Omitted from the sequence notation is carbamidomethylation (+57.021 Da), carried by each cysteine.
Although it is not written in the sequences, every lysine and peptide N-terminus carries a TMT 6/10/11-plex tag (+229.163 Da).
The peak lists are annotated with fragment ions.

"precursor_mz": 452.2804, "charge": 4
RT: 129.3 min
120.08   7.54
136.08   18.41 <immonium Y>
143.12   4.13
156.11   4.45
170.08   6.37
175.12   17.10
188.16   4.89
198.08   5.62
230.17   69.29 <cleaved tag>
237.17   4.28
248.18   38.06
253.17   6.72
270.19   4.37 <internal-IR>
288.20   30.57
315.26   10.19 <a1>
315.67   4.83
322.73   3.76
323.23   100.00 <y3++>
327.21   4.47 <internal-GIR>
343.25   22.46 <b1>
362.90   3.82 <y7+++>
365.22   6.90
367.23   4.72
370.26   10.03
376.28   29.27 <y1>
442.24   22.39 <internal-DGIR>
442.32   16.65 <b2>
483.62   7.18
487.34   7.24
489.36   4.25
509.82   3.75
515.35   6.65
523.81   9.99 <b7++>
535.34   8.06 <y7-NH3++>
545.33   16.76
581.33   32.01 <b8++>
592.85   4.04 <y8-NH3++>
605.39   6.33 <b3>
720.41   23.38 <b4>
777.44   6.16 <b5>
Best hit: LVYDGIRDIRK
Probability: 0.99
Modified residues: only the fixed ones; Elemental formula: C76[13C]8H142N20[15N]2O21; Calculated monoisotopic mass: 1805.0929 Da; Precursor mass error: -0.2 ppm; Explained intensity: 66%; Source protein: Catenin alpha-1 (CTNNA1, P35221); Precursor neutral mass: 1805.092 Da; Residues the ladder does not order: I6-R7, I9-R10

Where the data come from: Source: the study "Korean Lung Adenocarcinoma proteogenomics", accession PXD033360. This one is from Homo sapiens. Experimental condition: material: lung tissue; clinical group: never-smoker lung adenocarcinoma without EGFR or ALK alteration; extract: tryptic peptides, high-pH reversed-phase fraction, global proteome; fraction: 7. The proteins had been digested by trypsin. Acquired on Q Exactive with HCD.